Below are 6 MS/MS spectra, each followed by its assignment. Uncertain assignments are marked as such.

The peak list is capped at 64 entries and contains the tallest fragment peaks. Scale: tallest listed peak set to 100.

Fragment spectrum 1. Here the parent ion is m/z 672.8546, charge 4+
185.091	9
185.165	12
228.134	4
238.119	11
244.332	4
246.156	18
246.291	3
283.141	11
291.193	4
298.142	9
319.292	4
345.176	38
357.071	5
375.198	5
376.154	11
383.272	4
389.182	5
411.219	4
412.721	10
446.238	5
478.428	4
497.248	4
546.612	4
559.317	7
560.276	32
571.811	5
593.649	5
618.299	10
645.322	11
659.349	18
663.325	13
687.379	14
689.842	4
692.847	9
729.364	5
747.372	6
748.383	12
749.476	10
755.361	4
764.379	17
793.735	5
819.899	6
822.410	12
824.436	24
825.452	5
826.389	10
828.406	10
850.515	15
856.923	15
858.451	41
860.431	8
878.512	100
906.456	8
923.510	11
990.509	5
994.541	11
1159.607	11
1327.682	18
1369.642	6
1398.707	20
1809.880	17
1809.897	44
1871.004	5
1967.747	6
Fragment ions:
mz,ion
246.156,y2
283.141,internal-PGQ
291.193,b5²⁺
298.142,internal-PAE
375.198,y3
383.272,b3
412.721,y7²⁺
446.238,y4
559.317,y5
571.811,b11-H2O²⁺
687.379,y6
729.364,b14-H2O²⁺
749.476,b7
755.361,y14-H2O²⁺
764.379,y14²⁺
819.899,y15-NH3²⁺
824.436,y7
828.406,y15²⁺
850.515,a8
856.923,y16²⁺
878.512,b8
923.510,y8
994.541,y9
1327.682,y12
1398.707,y13
1809.880,y17
First choice: IIRPTPAEPGQEADAFAVHQLAEAR as its M+1 isotope [firm]
Modifications: none
Molecular formula: C118H187N35O37
Explained intensity: 48%
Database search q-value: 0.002
Protein's organism: Pseudomonas aeruginosa

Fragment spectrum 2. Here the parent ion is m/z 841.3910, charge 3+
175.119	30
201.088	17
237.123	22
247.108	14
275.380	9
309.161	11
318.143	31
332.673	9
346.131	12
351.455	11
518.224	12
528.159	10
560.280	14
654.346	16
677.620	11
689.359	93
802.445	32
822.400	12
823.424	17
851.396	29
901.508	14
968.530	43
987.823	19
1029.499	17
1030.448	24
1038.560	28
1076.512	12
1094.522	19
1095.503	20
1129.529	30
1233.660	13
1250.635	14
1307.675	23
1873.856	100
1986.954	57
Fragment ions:
mz,ion
175.119,y1
201.088,internal-AE
237.123,a2
247.108,b2-H2O
318.143,b3-H2O
518.224,b5-H2O
654.346,y13²⁺
689.359,y7
802.445,y8
851.396,y16²⁺
901.508,y9
1029.499,y20²⁺
1038.560,y10
1129.529,y22²⁺
1250.635,y12
1307.675,y13
1873.856,y18
1986.954,y19
First choice: YTAEALGDYC[Carbamidomethyl]AGPN[Deamidated]HVLPTSGTAR [good]
Modifications: carbamidomethylation on C10 and deamidation on N14
Molecular formula: C108H164N30O38S
Explained intensity: 69%
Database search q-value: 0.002
Protein's organism: Pseudomonas aeruginosa

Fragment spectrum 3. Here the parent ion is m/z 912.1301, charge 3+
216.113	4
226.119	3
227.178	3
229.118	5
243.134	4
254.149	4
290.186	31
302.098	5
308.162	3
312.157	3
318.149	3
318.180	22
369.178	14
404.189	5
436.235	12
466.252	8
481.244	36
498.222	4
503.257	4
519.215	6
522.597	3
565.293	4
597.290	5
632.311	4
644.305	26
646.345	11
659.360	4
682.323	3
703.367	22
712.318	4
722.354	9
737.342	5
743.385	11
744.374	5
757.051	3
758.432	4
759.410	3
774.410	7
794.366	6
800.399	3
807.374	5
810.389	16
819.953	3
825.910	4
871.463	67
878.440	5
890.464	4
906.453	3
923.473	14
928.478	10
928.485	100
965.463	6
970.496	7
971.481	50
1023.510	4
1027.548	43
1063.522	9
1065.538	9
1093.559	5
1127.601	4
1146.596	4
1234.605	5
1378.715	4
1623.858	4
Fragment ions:
mz,ion
216.113,y4-NH3²⁺
226.119,internal-GPA
229.118,internal-EV
254.149,internal-VGP
290.186,a2
302.098,internal-GDE
312.157,internal-PVD
318.180,b2
369.178,internal-GPVD
436.235,y9²⁺
481.244,b3
498.222,internal-PVGDE
597.290,internal-PVGDEV
644.305,b4
646.345,y6
703.367,y7
743.385,b5
774.410,y8
800.399,b6
871.463,y9
906.453,precursor-NH3³⁺
928.485,y10
1027.548,y11
1623.858,y17
First choice: [Carbamidomethyl]-FIYYVGPVDPVGDEVVGPAGPTTATR [tentative]

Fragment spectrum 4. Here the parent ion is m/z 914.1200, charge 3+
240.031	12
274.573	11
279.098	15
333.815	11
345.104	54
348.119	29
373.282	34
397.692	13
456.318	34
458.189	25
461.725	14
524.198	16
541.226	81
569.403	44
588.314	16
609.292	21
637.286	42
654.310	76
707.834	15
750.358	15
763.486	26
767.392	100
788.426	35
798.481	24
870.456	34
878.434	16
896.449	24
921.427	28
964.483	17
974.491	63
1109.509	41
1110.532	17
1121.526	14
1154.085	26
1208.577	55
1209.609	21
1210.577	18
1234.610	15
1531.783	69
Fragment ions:
mz,ion
588.314,y5
609.292,y11-NH3²⁺
788.426,y7
974.491,y9
1109.509,b10
1121.526,y10
1208.577,b11
1234.610,y11
1531.783,y14
First choice: GIEVVEHAC[Carbamidomethyl]NVPSLLM[Oxidation]GETVENVAR as its M+1 isotope [good]
Modifications: carbamidomethylation on C9 and oxidation on M16
Molecular formula: C115H191N33O40S2
Explained intensity: 27%
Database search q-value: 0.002
Protein's organism: Pseudomonas aeruginosa

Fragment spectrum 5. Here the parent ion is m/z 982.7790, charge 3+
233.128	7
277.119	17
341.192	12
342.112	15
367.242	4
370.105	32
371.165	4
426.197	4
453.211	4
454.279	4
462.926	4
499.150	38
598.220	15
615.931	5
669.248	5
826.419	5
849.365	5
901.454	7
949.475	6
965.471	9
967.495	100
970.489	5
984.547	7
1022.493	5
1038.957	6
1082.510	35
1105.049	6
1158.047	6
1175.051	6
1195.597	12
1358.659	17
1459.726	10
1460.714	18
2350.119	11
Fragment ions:
mz,ion
277.119,internal-FE
341.192,y3
342.112,a3
370.105,b3
371.165,internal-QGAN
454.279,y4
499.150,b4
598.220,b5
669.248,b6
949.475,y9-H2O
967.495,y9
1022.493,y19²⁺
1082.510,y10
1175.051,y22²⁺
1195.597,y11
1358.659,y12
1459.726,y13
First choice: C[Trioxidation]AFEVAAYDQGANVTYIDPNSSQIGHK [tentative]

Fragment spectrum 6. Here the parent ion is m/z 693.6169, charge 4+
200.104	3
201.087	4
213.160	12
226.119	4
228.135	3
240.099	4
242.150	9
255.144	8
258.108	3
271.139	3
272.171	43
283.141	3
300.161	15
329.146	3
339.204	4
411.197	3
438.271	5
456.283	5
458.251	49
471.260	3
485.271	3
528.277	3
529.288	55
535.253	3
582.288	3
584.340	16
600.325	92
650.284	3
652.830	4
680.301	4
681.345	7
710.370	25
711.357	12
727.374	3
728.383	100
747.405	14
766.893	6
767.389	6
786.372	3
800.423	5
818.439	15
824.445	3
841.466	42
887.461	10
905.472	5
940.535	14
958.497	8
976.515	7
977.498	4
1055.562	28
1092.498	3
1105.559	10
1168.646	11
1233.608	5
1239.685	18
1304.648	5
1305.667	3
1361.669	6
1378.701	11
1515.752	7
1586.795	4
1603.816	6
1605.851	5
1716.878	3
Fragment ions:
mz,ion
200.104,internal-QA
201.087,internal-AE
213.160,b2
228.135,internal-VQ
240.099,internal-EQ-H2O
242.150,internal-LQ
255.144,y2-NH3
258.108,internal-EQ
271.139,internal-QAA
272.171,y2
329.146,internal-AEQ
339.204,b4-H2O
438.271,b5-H2O
456.283,b5
458.251,y3
529.288,y4
584.340,b6
600.325,y5
711.357,y6-NH3
728.383,y6
747.405,b7
766.893,b15²⁺
767.389,b15²⁺ isotope
800.423,b8-H2O
818.439,b8
824.445,y7-NH3
841.466,y7
887.461,b9-H2O
905.472,b9
940.535,y8
958.497,b10-H2O
976.515,b10
1055.562,y9
1105.559,b11
1168.646,y10
1233.608,b12
1239.685,y11
1304.648,b13
1361.669,b14
1515.752,b15-NH3
1603.816,b16
1716.878,b17
First choice: LVGSVQYASAEQAGK[Carbamyl]ALDVLQAAWPR [good]
Modifications: carbamylation on K15
Molecular formula: C123H195N35O38
Explained intensity: 85%
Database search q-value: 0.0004

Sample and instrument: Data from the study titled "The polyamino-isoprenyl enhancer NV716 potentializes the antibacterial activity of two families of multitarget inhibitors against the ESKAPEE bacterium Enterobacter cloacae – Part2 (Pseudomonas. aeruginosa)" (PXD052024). The specimen is from Pseudomonas aeruginosa BWHPSA046. The digestion used trypsin. Mass spectrometer used: Q Exactive Plus. Fragment m/z values are singly charged equivalents where a charge could be assigned, and as recorded otherwise.